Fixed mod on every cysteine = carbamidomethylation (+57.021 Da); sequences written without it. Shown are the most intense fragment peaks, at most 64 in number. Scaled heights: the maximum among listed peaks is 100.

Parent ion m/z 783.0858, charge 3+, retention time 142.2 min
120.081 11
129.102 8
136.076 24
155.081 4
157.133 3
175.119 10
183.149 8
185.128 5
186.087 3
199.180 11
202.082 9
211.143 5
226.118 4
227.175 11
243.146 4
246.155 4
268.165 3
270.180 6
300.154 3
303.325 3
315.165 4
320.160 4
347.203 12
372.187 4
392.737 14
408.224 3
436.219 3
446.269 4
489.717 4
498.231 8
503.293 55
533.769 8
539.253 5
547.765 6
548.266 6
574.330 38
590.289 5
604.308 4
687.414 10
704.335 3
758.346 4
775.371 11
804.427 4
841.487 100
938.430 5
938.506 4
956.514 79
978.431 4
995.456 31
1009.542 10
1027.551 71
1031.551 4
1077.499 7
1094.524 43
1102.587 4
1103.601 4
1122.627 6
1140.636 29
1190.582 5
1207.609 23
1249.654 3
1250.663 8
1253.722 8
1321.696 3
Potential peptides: no reliable match
Observed mass: 2346.236 Da

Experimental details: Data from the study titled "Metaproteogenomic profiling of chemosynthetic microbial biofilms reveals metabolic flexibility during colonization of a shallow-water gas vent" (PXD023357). Enzyme used for proteolysis: trypsin.